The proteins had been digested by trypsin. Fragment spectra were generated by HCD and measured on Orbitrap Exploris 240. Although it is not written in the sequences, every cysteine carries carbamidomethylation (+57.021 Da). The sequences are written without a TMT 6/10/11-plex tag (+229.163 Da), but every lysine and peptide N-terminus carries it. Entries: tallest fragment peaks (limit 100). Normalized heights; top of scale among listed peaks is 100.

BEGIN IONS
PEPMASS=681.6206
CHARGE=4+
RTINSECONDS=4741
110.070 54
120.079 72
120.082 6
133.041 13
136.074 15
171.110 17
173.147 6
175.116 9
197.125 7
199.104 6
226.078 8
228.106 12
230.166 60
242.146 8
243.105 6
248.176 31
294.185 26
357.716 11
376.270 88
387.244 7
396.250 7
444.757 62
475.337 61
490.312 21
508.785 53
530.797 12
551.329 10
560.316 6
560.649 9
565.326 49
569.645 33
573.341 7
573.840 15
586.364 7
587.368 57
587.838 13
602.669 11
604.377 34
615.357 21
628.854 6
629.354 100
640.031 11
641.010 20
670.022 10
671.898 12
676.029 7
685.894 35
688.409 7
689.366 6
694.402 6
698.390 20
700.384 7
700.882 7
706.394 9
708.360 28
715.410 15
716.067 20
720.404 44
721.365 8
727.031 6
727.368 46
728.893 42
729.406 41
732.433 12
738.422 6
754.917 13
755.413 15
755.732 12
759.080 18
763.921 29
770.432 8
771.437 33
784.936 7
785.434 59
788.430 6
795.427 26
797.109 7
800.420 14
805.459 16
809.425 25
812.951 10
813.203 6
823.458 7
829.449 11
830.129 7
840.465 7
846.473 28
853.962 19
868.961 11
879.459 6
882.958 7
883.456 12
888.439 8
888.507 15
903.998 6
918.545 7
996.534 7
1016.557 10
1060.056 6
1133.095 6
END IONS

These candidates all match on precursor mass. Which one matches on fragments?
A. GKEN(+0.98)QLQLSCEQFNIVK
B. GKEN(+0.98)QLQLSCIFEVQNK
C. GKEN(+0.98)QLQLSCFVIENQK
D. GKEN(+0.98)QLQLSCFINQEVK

Choose D, GKEN(+0.98)QLQLSCFINQEVK.

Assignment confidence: almost certain, 99%
Fragment annotation: 376.27: y1 | 475.34: y2 | 604.38: y3 | 732.43: y4 | 846.47: y5 | 387.24: b3 2+ | 888.51: b4 | 444.76: b4 2+ | 1016.56: b5 | 508.79: b5 2+ | 565.33: b6 2+ | 629.35: b7 2+ | 685.89: b8 2+ | 729.41: b9 2+ | 809.43: b10 2+ | 882.96: b11 2+ | 586.36: y3-H2O | 715.41: y4-NH3 | 357.72: y4-H2O 2+ | 829.45: y5-NH3 | 720.40: b9-H2O 2+ | 800.42: b10-H2O 2+ | 120.08: immonium F | 133.04: immonium C(cam) | 230.17: tag ion | 883.46: b11 2+ isotope